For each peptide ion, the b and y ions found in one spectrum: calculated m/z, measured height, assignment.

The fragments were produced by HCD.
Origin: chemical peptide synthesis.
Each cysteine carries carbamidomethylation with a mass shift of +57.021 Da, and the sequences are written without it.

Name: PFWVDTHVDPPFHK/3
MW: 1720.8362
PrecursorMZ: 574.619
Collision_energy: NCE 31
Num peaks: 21
147.113 22 y1
245.128 30 b2
284.172 8 y2
313.176 3 y5++
431.208 7 b3
442.208 10 b7++
488.754 7 y8++
528.293 4 y4
539.277 15 y9++
549.256 13 b9++
596.791 7 y10++
597.783 4 b10++
625.346 100 y5
645.303 5 b5
646.309 15 b11++
646.325 15 y11++
739.365 35 y12++
740.373 20 y6
812.899 16 y13++
839.441 11 y7
1194.558 4 b10

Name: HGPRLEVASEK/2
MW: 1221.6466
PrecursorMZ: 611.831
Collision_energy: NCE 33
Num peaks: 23
147.113 100 y1
195.088 39 b2
276.155 44 y2
345.688 10 b6++
363.187 64 y3
395.222 15 b7++
430.741 40 b8++
434.225 33 y4
448.242 4 b4
474.257 54 b9++
514.790 6 y9++
533.293 24 y5
538.778 65 b10++
543.301 37 y10++
561.326 5 b5
690.368 48 b6
775.420 4 y7
789.437 42 b7
860.474 73 b8
947.506 39 b9
1028.573 27 y9
1076.548 100 b10
1085.595 30 y10

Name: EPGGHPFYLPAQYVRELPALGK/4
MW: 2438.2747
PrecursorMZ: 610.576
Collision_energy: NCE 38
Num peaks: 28
147.113 29 y1
204.134 100 y2
227.103 1 b2
243.158 1 y5++
317.218 39 y3
388.255 6 y4
442.272 1 y8++
478.204 2 b5
481.277 26 y13+++
485.308 41 y5
491.806 2 y9++
573.338 7 y10++
598.392 3 y6
637.367 17 y11++
672.885 29 y12++
700.386 1 y18+++
721.412 80 y13++
727.435 1 y7
777.954 3 y14++
859.485 2 y15++
883.536 3 y8
885.389 1 b8
933.020 1 y16++
982.604 3 y9
1145.668 7 y10
1273.726 4 y11
1344.763 4 y12
1441.816 4 y13

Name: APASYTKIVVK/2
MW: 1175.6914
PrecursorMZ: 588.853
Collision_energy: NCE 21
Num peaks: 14
147.113 18 y1
169.097 16 b2
240.134 8 b3
246.181 17 y2
327.166 7 b4
345.250 5 y3
504.808 20 y9++
553.334 100 y10++
687.476 9 y6
850.540 21 y7
931.525 18 b9
937.572 29 y8
1008.609 35 y9
1030.593 24 b10